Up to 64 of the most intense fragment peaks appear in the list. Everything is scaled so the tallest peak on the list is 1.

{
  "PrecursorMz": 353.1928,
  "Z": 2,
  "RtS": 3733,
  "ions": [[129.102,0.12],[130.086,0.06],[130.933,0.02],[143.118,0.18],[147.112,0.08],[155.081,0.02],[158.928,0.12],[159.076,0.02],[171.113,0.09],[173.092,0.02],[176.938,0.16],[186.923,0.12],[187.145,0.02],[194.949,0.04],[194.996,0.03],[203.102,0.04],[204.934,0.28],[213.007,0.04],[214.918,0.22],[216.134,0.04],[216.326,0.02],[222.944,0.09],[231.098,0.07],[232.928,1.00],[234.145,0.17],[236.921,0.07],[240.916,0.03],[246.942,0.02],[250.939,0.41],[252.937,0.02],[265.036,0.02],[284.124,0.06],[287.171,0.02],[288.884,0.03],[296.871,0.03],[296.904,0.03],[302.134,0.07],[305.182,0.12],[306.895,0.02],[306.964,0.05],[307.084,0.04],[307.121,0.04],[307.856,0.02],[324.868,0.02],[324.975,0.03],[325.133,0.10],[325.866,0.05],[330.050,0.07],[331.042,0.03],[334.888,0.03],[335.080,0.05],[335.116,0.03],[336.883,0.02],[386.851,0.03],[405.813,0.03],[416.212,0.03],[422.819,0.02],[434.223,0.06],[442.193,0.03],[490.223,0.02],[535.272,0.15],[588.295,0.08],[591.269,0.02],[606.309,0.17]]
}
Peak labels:
y1 +K: 147.112
y2 +S: 234.145
y3 +A: 305.182
y4 +E: 434.223
y5 +T: 535.272
y6 +A: 606.309
b2 +VA: 171.113
y1-H2O: 129.102
y1-NH3: 130.086
y2-H2O: 216.134
y3-H2O: 287.171
y4-H2O: 416.212
y6-H2O: 588.295
a2: 143.118
internal ATE-H2O: 284.124
internal ATE: 302.134
Top candidate: VATEASK, 99%
Formula: C29H52N8O12; Calculated monoisotopic mass: 704.3705 Da; Precursor error: +0.8 ppm; Explained intensity: 29%; Bond coverage: 6 of 6; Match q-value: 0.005; Protein: Histone H2B (htb1, Q4WWC5); Protein positions: 87-93; Order taken from the database: none

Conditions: The sample analysed here came from Aspergillus fumigatus CEA10. Sample conditions: strain: CEA10; extract: SDS buffer extract. Digestion protease: trypsin. The instrument was Q Exactive HF.